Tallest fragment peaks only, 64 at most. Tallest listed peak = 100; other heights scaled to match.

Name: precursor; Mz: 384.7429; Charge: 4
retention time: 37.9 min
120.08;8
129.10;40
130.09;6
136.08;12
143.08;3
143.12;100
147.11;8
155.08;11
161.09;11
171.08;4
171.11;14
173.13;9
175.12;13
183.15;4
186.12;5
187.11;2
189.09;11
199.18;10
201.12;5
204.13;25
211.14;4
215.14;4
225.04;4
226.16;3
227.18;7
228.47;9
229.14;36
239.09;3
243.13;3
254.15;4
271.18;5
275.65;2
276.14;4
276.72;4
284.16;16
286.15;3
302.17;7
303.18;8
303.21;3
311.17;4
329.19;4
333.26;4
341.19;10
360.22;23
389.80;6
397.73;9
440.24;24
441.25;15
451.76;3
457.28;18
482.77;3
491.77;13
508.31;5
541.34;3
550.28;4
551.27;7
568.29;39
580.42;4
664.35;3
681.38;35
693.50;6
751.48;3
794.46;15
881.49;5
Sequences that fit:
#1 LKKPILLEGSPGVGK - 90%
Modified residues: none
Chemical formula: C71H126N18O19
Mass error: -1.4 ppm
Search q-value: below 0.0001
Organism: Homo sapiens
Precursor neutral mass: 1534.942 Da
Order not shown by the fragments: L1-I5, L7-S10, G12-V13
Peak identities: y1-H2O at 129.10, y5²⁺ at 229.14, y2 at 204.13, y4 at 360.22, y5 at 457.28, y1 at 147.11, b6 at 693.50, y1-NH3 at 130.09, y2-H2O at 186.12, b5 at 580.42, y2-NH3 at 187.11
Further peaks fit a co-eluting peptide: GITSLIQHQR (3+, m/z 384.89): b2 at 171.11, y1 at 175.12, y2 at 303.18, y3 at 440.24, y4 at 568.29, y5 at 681.38, y6 at 794.46, y7 at 881.49

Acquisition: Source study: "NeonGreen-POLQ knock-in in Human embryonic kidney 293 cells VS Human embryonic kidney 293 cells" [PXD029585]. The analysed material came from Homo sapiens. Peptides were generated by digestion with trypsin. Fragment spectra were generated by HCD and measured on Orbitrap Exploris 480.